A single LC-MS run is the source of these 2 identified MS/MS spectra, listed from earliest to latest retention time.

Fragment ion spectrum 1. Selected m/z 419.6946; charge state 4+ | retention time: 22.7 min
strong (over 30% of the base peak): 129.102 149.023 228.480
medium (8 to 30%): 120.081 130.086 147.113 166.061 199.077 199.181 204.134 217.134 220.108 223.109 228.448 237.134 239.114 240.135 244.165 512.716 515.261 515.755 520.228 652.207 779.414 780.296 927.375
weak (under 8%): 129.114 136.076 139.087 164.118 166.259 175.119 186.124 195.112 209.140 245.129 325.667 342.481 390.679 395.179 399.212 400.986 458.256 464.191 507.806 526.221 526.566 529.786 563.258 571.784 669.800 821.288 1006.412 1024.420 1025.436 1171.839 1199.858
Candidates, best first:
1. VHTGEKPFSCPECNK	fairly high, 90%
Calculated monoisotopic mass: 1674.7494 Da | Share of listed intensity explained: 38% | Bond coverage: 6 of 14 | Organism: Homo sapiens | Residues whose order the peaks leave open: V1-H2, G4-K6, S9-N14
Peaks accounted for: y1 at 147.11; y7 at 780.30; y8 at 927.38; y8^2 at 464.19; y9 at 1024.42; y9^2 at 512.72; y12^2 at 669.80; b2 at 237.13; y1-H2O at 129.10; y1-NH3 at 130.09; y9-H2O at 1006.41; a2 at 209.14; imm. F at 120.08

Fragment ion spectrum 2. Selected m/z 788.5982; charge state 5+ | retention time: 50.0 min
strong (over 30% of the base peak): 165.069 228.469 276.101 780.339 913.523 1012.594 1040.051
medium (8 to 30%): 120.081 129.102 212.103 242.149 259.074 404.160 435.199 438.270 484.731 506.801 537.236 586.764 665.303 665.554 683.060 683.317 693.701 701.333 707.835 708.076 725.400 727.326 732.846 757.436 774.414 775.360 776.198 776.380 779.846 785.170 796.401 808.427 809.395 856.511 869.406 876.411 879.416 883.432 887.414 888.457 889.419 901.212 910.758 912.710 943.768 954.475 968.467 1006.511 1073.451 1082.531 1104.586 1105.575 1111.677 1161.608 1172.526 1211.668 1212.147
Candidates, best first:
1. M[Oxidation]QQENM[Oxidation]KPQEQLTLEPYERDHAVVVGVYRPPPK	fairly high, 90%
Calculated monoisotopic mass: 3937.9455 Da | Share of listed intensity explained: 36% | Bond coverage: 12 of 32 | Organism: Homo sapiens | Residues whose order the peaks leave open: M1-Q2, E4-L12, P16-V23, Y28-R29, P30-K33
Peaks accounted for: y4 at 438.27; y6 at 757.44; y7 at 856.51; y8 at 913.52; y9 at 1012.59; y9^2 at 506.80; y10 at 1111.68; y18^2 at 1040.05; y18^3 at 693.70; y19^2 at 1104.59; y20^3 at 774.41; y21^2 at 1211.67; b2 at 276.10; b3 at 404.16; y1-H2O at 129.10; b2-CH4SO at 212.10; b2-NH3 at 259.07

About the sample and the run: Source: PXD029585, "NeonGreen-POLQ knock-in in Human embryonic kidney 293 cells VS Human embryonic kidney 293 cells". Source organism: Homo sapiens. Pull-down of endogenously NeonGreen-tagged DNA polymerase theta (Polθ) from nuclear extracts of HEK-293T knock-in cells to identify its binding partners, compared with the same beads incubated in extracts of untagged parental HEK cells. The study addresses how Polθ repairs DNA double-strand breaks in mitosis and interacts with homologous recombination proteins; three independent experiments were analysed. Peptides were generated by digestion with trypsin. Instrument: Orbitrap Exploris 480 (fragmentation by HCD).